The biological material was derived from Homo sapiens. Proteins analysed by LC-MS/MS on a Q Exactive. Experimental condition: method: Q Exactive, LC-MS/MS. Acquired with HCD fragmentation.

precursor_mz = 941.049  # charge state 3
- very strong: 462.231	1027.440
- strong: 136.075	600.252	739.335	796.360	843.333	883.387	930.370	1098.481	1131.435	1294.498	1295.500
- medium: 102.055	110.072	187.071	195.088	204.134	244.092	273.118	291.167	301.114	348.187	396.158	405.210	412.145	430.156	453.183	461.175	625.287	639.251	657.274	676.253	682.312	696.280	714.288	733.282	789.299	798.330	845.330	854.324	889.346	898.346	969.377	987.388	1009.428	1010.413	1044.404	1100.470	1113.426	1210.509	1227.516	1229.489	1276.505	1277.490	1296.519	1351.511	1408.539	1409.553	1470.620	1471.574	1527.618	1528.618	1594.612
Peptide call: HGGGSGFGGESGGSYGGGEEASGSGGGYGGGSGK
Assignment confidence: very high, 99%
Other contenders: none close
Chemical formula: C113H161N37O49
Share of listed intensity explained: 89%
From protein: Keratin, type I cytoskeletal 9 (KRT9, P35527)
Location: 586-619
Precursor neutral mass: 2820.125 Da
Matched peaks: 1027.440 y(13); 462.231 y(6); 843.333 b(10); 796.360 y(10); 1098.481 y(14); 136.075 Imm-Y; 883.387 y(11); 739.335 y(9); 930.370 b(11); 1131.435 b(14); 600.252 b(7); 1295.500 b(15) iso1; 1294.498 b(15); 682.312 y(8); 1528.618 y(19) iso1; 187.071 GE internal; 1227.516 y(15); 987.388 b(12); 405.210 y(5); 657.274 b(8); 1351.511 b(16); 1113.426 b(14)-18; 244.092 GGE internal; 1044.404 b(13); 1527.618 y(19); 301.114 GGGE internal; 625.287 y(7); 733.282 b(18)(2+); 204.134 y(2); 453.183 b(6); 1276.505 b(15)-18; 1409.553 b(17) iso1; 1009.428 y(13)-18; 969.377 b(12)-18; 1210.509 y(15)-17; 291.167 y(3); 1594.612 b(19); 102.055 Imm-E; 348.187 y(4); 195.088 b(2); 696.280 b(9)-18; 110.072 Imm-H; 1010.413 y(13)-17; 1408.539 b(17); 396.158 b(5); 639.251 b(8)-18; 714.288 b(9); 1470.620 y(18)